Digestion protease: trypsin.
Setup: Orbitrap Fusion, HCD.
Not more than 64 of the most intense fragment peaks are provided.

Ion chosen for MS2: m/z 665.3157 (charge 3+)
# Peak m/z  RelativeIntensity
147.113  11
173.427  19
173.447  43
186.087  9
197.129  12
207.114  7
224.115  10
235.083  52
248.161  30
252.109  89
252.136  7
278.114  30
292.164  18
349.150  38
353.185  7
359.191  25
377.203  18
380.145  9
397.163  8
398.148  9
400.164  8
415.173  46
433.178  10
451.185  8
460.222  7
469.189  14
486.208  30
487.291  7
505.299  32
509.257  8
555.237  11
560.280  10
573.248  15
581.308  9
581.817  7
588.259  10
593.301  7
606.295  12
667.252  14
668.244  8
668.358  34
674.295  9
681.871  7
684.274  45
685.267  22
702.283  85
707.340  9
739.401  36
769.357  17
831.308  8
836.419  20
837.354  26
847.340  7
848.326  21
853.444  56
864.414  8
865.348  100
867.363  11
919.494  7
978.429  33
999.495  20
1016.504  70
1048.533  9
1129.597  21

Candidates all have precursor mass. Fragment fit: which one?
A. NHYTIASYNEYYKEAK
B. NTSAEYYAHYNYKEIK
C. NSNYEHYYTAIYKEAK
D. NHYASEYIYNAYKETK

Best fit: D

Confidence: 99%
Ions assigned: 865.348 [b7], 252.109 [b2], 702.283 [b6], 1016.504 [y8], 853.444 [y7], 235.083 [b2-NH3], 415.173 [b3], 684.274 [b6-H2O], 349.150 [YNA internal], 739.401 [y6], 668.358 [y5], 978.429 [b8], 505.299 [y4], 248.161 [y2], 486.208 [b4], 278.114 [YN internal], 837.354 [a7], 359.191 [y3-H2O], 685.267 [b6-NH3], 1129.597 [y9], 848.326 [b7-NH3], 836.419 [y7-NH3], 377.203 [y3], 292.164 [YK internal], 573.248 [b5], 469.189 [b4-NH3], 555.237 [b5-H2O], 147.113 [y1], 224.115 [a2], 433.178 [b7^2], 398.148 [b3-NH3], 186.087 [NA internal], 674.295 [a6], 380.145 [SEY internal], 451.185 [YASE internal], 397.163 [b3-H2O], 847.340 [b7-H2O], 487.291 [y4-H2O]